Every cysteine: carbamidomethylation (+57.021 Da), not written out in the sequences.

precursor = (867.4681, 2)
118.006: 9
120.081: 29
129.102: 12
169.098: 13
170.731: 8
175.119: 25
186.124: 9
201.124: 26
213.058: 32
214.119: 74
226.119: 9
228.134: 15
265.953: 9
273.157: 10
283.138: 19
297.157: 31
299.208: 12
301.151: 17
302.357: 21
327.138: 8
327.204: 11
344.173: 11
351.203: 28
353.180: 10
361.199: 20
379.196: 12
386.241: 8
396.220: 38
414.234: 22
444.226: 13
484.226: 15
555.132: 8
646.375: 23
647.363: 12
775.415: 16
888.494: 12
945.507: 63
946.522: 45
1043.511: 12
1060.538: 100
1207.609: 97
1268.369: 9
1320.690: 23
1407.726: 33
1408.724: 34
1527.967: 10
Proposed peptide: GGVLSLFN(deam)GLEATIWR, probability 99%
Modified residues: deamidation on N8; Formula: C80H124N20O23; Calculated mass: 1732.9148 Da; Precursor error: +3.9 ppm; Intensity explained: 65%; Bond coverage: 11 of 15; Source protein: Mitochondrial 2-oxodicarboxylate carrier 1 (ODC1, Q03028); Residues: 171-186; Measured neutral mass: 1732.922 Da; Stretches of unproven order: G1-V3, A12-I14
Labelled peaks: 1060.538 is y9; 1207.609 is y10; 214.119 is b3; 945.507 is y8; 396.220 is b5-H2O; 1408.724 is y12 isotope; 1407.726 is y12; 120.081 is imm. F; 201.124 is int LS; 175.119 is y1; 646.375 is y5; 1320.690 is y11; 414.234 is b5; 361.199 is y2; 775.415 is y6; 888.494 is y7; 299.208 is a4; 1043.511 is y9-NH3; 344.173 is y2-NH3; 327.204 is b4; 186.124 is a3; 386.241 is a5

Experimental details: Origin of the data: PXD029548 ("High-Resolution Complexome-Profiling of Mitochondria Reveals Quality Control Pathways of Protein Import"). Species of origin: Saccharomyces cerevisiae. Sample details: material: isolated mitochondria; extract: digitonin-solubilised protein complexes, blue native gel slice; fraction: gel slice 113. Proteins were proteolysed with trypsin. Spectra were acquired on Orbitrap Exploris 480.